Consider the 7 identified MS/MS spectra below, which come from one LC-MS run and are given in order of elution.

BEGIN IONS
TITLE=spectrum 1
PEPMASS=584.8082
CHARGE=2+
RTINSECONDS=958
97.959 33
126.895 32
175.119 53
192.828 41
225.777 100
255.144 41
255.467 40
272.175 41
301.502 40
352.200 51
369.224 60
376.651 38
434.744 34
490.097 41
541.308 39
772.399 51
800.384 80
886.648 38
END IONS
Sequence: AAERAETAPPR
Reliability: 90%
Not ruled out: -
Calculated monoisotopic mass: 1167.5996 Da
Neutral mass: 1167.602 Da
Annotation: b8 800.384, y3 369.224, y1 175.119, y3-NH3 352.200, a8 772.399, y2-NH3 255.144, y2 272.175, y5 541.308

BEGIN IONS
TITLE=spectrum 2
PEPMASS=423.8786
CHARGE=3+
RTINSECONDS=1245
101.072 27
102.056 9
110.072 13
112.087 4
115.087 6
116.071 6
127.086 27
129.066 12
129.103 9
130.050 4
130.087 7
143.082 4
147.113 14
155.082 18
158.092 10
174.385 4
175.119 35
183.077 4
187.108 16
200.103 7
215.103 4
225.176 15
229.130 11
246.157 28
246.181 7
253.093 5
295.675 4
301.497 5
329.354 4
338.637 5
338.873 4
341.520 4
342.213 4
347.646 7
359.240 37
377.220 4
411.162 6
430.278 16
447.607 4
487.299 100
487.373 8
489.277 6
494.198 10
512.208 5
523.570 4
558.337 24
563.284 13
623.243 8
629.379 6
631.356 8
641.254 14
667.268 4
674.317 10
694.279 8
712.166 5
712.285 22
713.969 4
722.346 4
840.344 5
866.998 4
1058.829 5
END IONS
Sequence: TDHGTEAAGALAR
Reliability: 99%
Not ruled out: -
Calculated monoisotopic mass: 1268.6109 Da
Neutral mass: 1268.614 Da
Annotation: y5 487.299, y3 359.240, y1 175.119, y2 246.157, internal AG-CO 101.072, y6 558.337, b7 712.285, y4 430.278, b6 641.254, imm H 110.072, internal AG 129.066, y2-NH3 229.130, y1-NH3 158.092, b5-H2O 494.198, imm E 102.056, b6-H2O 623.243, b7-H2O 694.279, b7-H2O²⁺ 347.646, internal AAG 200.103, internal AA-CO 115.087, b4 411.162, y7 629.379, b9 840.344, internal DH 253.093, b5 512.208, y3-NH3 342.213, imm R-NH3 112.087, internal AA 143.082

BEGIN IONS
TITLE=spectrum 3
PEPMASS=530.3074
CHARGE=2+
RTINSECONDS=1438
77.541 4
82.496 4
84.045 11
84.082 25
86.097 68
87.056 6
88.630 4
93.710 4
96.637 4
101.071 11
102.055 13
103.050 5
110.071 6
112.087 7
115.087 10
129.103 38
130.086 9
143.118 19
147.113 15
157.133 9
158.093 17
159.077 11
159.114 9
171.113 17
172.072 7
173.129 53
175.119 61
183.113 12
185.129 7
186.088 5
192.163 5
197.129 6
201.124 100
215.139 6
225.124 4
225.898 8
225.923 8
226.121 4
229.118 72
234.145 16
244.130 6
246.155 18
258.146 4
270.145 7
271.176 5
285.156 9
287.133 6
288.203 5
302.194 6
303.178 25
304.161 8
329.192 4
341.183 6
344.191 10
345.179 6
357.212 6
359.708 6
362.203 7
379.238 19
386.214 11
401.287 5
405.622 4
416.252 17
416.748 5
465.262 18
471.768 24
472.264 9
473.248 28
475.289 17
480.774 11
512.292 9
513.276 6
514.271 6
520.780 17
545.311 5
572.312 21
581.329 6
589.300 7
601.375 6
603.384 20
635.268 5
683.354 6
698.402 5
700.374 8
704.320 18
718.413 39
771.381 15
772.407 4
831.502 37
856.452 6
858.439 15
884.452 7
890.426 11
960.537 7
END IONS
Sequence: VEIDKLQSK
Reliability: 99%
Not ruled out: -
Calculated monoisotopic mass: 1058.5972 Da
Neutral mass: 1058.600 Da
Annotation: a2 201.124, b2 229.118, imm L/I 86.097, y6 718.413, y1-H2O 129.103, y7 831.502, imm K-NH3 84.082, y8-H2O²⁺ 471.768, y5 603.384, y7²⁺ 416.252, y4 475.289, y2 234.145, y1 147.113, imm E 102.055, imm E-H2O 84.045, y8²⁺ 480.774, imm Q 101.071, y3-H2O 344.191, y1-NH3 130.086, y8-NH3²⁺ 472.264, y8 960.537, y3 362.203, y5²⁺ 302.194, internal IDK 357.212, y3-NH3 345.179, y6²⁺ 359.708, b6 698.402

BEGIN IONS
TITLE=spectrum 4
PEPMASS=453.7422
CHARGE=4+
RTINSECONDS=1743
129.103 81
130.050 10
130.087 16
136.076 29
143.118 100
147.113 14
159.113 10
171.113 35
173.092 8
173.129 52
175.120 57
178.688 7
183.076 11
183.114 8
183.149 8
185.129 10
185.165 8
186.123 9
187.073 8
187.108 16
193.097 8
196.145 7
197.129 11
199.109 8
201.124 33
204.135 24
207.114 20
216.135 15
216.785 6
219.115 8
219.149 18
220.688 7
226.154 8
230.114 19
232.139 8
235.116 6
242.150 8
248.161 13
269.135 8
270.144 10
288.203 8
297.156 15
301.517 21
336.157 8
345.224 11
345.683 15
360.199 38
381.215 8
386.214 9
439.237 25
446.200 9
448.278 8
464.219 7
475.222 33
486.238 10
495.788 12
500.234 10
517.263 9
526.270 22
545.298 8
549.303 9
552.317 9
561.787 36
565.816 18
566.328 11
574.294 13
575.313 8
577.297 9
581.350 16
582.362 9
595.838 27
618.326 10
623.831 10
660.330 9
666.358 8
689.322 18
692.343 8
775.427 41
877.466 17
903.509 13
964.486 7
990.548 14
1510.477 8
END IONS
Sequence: YATQLLASSPERGPHGK
Reliability: 99%
Not ruled out: -
Calculated monoisotopic mass: 1810.9326 Da
Neutral mass: 1810.940 Da
Annotation: y1-H2O 129.103, y11²⁺ 561.787, imm Y 136.076, y8²⁺ 439.237, y2 204.135, y10²⁺ 526.270, a2 207.114, y8 877.466, y2-NH3 187.108, y1-NH3 130.087, y1 147.113, y12²⁺ 618.326, b4-H2O 446.200, b5 577.297, y10-H2O²⁺ 517.263, a5 549.303, y2-H2O 186.123, y13-NH3²⁺ 666.358, b3 336.157, b4 464.219

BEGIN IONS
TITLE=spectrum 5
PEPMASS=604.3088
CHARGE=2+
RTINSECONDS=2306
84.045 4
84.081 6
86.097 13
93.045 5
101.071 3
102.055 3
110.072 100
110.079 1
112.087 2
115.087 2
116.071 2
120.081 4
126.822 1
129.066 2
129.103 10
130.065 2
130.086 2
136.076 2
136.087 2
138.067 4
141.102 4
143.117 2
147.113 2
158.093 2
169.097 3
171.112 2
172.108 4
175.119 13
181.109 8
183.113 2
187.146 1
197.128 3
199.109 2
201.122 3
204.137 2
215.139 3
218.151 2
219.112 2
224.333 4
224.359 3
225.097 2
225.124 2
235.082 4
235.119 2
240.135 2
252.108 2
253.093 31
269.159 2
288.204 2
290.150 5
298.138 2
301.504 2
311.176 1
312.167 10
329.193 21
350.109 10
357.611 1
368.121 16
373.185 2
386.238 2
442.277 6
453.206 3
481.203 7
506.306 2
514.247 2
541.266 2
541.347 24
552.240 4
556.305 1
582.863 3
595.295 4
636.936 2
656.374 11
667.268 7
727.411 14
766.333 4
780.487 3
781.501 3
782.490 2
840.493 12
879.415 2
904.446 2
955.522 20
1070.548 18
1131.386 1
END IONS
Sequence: HDDLADVIPGR
Reliability: 99%
Not ruled out: -
Calculated monoisotopic mass: 1206.5993 Da
Neutral mass: 1206.603 Da
Annotation: imm H 110.072, b2 253.093, y5 541.347, y3 329.193, y9 955.522, y10 1070.548, b3 368.121, y7 727.411, imm L/I 86.097, y1 175.119, y8 840.493, y6 656.374, y3-NH3 312.167, b3-H2O 350.109, b4 481.203, b6 667.268, y4 442.277, b7 766.333, p-H2O²⁺ 595.295, b2-H2O 235.082, b5 552.240, a4 453.206, y1-NH3 158.093, b8 879.415, imm R-NH3 112.087, a2 225.097

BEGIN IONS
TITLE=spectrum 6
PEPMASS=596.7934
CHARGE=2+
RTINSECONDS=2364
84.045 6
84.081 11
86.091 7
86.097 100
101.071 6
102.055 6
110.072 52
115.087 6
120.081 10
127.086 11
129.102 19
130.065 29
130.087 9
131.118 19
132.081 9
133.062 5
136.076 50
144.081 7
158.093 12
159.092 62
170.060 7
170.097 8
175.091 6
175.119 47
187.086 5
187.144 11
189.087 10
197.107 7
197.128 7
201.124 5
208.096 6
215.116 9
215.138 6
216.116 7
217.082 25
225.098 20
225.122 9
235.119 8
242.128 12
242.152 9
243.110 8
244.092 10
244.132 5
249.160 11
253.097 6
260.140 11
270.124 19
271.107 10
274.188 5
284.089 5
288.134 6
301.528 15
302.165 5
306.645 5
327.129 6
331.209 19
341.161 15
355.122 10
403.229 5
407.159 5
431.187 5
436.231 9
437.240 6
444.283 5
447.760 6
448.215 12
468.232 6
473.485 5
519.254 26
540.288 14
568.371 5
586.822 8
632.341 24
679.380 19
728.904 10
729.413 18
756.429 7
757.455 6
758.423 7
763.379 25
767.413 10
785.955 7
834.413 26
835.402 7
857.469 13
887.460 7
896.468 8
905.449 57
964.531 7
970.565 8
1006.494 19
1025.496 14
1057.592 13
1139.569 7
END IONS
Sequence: WTAAMIASGER
Reliability: 99%
Not ruled out: -
Calculated monoisotopic mass: 1191.5706 Da
Neutral mass: 1191.572 Da
Annotation: imm L/I 86.097, imm W 159.092, y9 905.449, y1 175.119, y5 519.254, y8 834.413, y7 763.379, y6 632.341, b2-H2O 270.124, y10 1006.494, b3-H2O 341.161, y4 448.215, y1-NH3 158.093, a2 260.140, imm E 102.055, imm E-H2O 84.045, b2 288.134, y4-NH3 431.187
Another precursor seems to contribute: LQGDAYIEENIHEVR, charge 3, m/z 595.97; its peaks: b2 242.152, y2 274.188, y3 403.229, y4 540.288, y6 767.413, y8 1025.496

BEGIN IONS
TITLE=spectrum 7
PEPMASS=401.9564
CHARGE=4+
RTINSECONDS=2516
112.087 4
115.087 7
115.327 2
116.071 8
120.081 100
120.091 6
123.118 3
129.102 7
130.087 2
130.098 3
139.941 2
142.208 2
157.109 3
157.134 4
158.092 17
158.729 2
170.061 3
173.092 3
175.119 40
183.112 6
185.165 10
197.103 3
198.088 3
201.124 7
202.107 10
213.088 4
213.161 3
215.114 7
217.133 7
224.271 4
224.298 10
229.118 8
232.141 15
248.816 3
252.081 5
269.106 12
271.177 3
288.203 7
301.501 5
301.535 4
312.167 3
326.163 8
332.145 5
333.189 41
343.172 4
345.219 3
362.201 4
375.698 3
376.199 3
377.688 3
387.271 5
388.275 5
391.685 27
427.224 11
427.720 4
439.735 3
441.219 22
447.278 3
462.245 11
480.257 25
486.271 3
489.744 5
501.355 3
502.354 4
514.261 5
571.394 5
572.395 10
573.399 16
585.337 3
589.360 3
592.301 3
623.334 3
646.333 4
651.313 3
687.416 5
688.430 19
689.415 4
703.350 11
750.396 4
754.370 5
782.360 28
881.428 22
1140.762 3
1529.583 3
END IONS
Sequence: MHVREEVPFFTGR
Reliability: 99%
Not ruled out: -
Calculated monoisotopic mass: 1603.7929 Da
Neutral mass: 1603.796 Da
Annotation: imm F 120.081, y3 333.189, y1 175.119, b6 782.360, b6²⁺ 391.685, y4 480.257, b7²⁺ 441.219, b7 881.428, y1-NH3 158.092, y2 232.141, b2 269.106, y4-H2O 462.245, internal EV 229.118, internal EV-CO 201.124, y2-NH3 215.114, b8²⁺ 489.744, internal VREE 514.261, a6 754.370, imm R-NH3 112.087, y1-H2O 157.109

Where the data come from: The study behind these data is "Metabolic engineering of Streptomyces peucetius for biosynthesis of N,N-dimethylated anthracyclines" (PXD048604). The biological source of the sample is Streptomyces peucetius subsp. caesius. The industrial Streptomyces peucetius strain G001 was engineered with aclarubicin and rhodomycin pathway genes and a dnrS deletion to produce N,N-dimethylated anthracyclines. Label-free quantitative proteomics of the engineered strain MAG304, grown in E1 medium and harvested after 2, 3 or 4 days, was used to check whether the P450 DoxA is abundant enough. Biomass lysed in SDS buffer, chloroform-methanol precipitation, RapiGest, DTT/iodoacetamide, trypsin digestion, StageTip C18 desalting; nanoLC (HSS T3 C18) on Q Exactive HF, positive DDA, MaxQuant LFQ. The peptides come from proteins digested with trypsin. Acquisition details: instrument Q Exactive HF, fragmentation HCD.